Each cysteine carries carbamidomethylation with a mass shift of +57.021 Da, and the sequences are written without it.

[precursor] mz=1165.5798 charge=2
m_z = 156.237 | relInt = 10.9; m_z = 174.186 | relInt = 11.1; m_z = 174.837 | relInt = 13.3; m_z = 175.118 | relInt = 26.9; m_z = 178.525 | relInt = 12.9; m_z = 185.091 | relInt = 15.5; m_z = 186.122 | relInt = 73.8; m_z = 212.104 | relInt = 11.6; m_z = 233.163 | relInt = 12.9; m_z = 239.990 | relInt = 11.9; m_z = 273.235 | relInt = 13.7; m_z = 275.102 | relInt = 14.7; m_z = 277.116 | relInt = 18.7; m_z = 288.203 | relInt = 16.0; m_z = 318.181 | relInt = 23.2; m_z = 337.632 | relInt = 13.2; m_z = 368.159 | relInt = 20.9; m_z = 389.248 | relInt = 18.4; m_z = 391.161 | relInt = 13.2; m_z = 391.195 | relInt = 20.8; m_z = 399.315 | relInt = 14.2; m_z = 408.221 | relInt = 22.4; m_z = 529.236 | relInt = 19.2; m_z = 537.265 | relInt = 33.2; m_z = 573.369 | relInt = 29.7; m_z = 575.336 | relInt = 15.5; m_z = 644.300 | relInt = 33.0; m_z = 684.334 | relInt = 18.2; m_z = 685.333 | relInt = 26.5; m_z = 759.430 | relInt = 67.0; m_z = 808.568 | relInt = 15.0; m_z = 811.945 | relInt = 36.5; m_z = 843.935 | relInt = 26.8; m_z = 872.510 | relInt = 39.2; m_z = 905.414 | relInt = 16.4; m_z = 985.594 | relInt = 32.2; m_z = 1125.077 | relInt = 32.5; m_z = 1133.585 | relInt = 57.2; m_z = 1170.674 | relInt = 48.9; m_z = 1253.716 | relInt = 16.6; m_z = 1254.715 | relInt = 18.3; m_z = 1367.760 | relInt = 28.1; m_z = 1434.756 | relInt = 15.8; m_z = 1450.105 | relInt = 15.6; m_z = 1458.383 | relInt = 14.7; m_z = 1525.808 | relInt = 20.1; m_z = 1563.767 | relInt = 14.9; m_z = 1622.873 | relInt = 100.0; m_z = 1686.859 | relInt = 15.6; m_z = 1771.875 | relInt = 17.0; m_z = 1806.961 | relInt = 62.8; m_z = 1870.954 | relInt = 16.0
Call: [Gln->pyro-Glu]-QYGKPSPGTNM[Oxidation]GQLLGEALTLR
Conf.: fairly confident
PTMs: cyclisation to pyroglutamate on the N-terminus and oxidation on M11; Molecular formula: C101H164N28O33S; Intensity explained: 54%; Bonds covered: 11 of 21; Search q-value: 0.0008; Protein: RagB/SusD domain protein (Fjoh_0184, A5FNK0); Location: 131-152; Protein's organism: Flavobacterium johnsoniae; Observed mass: 2329.145 Da; Order not fixed by the main ion series: Q1-Y2, G3-K4, P5-S6, P7-M11, G12-Q13, G16-E17, A18-L19
Marked peaks: 175.12 = y1, 288.20 = y2, 389.25 = y3, 573.37 = y5, 759.43 = y7, 872.51 = y8, 985.59 = y9, 1170.67 = y11, 1686.86 = y16, 843.94 = y16^2, 1870.95 = y18, 275.10 = b2, 644.30 = b6, 1253.72 = y12-CH4SO, 1367.76 = y13-CH4SO, 1622.87 = y16-CH4SO, 811.95 = y16-CH4SO^2, 1806.96 = y18-CH4SO, 1133.59 = p-CH4SO^2, 1254.72 = y12-CH4SO iso1

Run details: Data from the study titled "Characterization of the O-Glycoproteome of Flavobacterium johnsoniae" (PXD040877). Taxonomy: Flavobacterium johnsoniae UW101. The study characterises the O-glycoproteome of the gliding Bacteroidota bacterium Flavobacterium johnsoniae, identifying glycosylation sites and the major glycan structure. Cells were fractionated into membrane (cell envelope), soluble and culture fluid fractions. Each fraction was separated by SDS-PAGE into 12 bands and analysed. Protease used: trypsin. Mass spectrometer used: Orbitrap Fusion Lumos.